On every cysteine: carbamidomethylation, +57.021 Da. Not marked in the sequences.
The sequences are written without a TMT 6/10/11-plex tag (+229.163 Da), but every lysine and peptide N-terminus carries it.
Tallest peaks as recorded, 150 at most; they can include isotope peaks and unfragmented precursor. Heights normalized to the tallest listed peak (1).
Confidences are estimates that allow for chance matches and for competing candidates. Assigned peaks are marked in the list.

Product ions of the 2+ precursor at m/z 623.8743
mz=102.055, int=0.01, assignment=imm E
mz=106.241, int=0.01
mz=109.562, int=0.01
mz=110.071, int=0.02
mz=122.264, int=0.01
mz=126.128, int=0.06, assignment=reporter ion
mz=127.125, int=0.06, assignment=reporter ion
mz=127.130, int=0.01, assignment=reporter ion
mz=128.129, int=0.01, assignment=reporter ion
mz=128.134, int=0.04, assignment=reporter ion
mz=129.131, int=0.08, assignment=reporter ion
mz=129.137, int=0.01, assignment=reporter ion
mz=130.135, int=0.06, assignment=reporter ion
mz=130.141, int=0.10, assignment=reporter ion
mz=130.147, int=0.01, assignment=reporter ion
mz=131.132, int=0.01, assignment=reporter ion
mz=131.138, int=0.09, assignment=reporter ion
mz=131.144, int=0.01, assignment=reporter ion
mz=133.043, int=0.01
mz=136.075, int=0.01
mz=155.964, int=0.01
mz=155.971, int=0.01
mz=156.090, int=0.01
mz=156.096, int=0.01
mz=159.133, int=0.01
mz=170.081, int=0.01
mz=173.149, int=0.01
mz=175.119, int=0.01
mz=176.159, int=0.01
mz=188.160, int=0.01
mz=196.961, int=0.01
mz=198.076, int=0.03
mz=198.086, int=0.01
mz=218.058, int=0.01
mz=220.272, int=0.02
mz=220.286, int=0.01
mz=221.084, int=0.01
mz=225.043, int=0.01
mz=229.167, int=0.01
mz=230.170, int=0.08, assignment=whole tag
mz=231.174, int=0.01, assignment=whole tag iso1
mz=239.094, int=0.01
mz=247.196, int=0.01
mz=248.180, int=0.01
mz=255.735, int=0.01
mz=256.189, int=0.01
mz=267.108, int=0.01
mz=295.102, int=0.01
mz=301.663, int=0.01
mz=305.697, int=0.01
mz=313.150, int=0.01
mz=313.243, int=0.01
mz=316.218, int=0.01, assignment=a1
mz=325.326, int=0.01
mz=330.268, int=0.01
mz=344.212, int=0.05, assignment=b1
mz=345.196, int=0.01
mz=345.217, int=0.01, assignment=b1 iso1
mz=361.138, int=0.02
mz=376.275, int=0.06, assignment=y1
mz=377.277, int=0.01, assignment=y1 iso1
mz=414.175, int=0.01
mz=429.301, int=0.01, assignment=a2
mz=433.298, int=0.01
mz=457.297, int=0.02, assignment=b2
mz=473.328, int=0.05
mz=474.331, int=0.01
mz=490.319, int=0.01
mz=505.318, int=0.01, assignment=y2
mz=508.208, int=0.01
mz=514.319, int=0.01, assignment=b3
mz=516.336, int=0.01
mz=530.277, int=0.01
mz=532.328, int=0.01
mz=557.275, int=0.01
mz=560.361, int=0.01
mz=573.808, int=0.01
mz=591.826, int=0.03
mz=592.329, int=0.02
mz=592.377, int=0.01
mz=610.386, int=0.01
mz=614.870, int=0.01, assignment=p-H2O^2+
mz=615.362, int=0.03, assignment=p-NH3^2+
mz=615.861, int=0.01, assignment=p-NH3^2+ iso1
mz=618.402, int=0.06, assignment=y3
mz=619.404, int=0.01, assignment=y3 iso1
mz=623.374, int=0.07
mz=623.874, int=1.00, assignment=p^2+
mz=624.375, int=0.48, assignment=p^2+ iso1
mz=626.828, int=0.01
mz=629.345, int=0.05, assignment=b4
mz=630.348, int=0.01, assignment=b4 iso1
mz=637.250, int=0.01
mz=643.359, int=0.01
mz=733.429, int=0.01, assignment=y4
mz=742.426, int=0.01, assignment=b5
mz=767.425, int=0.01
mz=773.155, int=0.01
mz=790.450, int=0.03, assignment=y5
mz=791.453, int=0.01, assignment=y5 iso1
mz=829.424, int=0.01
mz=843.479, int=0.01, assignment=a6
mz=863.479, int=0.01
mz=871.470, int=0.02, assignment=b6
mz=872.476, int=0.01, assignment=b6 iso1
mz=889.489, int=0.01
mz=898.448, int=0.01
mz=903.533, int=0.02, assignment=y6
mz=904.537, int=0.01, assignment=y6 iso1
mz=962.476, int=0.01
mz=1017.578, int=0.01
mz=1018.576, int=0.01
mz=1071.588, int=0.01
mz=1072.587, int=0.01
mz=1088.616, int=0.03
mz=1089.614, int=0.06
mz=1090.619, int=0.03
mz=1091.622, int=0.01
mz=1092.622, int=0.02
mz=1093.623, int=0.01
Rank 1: NIGDLEK - near certain, 99%
Mods: only the fixed ones
Error: +0.5 ppm
Explained intensity: 78%
Bonds covered: 6 of 6
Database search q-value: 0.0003
Stretches of unproven order: none

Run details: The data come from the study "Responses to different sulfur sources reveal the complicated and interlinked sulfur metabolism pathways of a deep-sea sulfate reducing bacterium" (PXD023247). Sample: Oceanidesulfovibrio marinus. Recorded for this sample: run type: fraction series; strain: CS1; material: cells. Enzyme used for proteolysis: trypsin. Which instrument and fragmentation? Q Exactive Plus and HCD.